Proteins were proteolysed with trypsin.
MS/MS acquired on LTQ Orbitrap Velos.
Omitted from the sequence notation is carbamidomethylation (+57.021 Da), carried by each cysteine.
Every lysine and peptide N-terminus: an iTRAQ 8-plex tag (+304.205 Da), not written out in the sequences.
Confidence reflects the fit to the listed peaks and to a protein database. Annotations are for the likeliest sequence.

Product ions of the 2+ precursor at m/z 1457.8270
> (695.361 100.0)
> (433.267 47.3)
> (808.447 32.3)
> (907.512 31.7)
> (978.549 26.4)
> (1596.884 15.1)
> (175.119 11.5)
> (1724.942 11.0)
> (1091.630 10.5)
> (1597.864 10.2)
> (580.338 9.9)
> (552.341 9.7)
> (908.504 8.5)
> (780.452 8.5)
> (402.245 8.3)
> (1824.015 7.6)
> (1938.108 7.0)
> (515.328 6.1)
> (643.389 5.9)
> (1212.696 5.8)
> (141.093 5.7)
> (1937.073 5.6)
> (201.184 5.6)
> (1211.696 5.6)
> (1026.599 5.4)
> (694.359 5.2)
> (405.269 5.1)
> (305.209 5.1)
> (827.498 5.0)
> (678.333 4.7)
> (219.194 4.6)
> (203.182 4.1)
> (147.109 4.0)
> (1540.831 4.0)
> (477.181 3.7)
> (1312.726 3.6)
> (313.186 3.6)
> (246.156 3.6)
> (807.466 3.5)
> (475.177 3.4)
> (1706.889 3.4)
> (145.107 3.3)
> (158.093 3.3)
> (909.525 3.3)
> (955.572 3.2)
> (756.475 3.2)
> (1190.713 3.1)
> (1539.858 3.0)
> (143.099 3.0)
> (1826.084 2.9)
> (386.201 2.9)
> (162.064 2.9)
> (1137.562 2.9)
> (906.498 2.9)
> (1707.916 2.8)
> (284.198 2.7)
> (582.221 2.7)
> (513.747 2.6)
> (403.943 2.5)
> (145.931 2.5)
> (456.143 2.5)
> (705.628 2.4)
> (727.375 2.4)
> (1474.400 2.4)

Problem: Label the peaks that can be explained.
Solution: 158.093 = y1-NH3, 175.119 = y1, 246.156 = y2, 284.198 = internal-IVA, 313.186 = internal-QAI, 402.245 = y4, 405.269 = a1, 433.267 = b1, 515.328 = y5, 552.341 = a2, 580.338 = b2, 643.389 = y6, 678.333 = b3-NH3, 695.361 = b3, 756.475 = y7, 780.452 = a4, 808.447 = b4, 827.498 = y8, 907.512 = b5, 955.572 = y9, 978.549 = b6, 1026.599 = y10, 1091.630 = b7, 1190.713 = b8, 1211.696 = y12, 1212.696 = y12 iso1, 1312.726 = y13, 1539.858 = y16, 1596.884 = y17, 1707.916 = y18-NH3, 1724.942 = y18, 1824.015 = y19, 1937.073 = y20

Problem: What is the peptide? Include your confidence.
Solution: QFDIVALVQGGGLTGQAQAIQLGVAR
Confidence in the match: 99%
Runners-up: none found

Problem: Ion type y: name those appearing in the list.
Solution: y1, y2, y4, y5, y6, y7, y8, y9, y10, y12, y13, y16, y17, y18, y19 and y20.

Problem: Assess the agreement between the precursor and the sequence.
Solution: The theoretical value, m/z 1457.8244, yields a relative error of +1.8 ppm.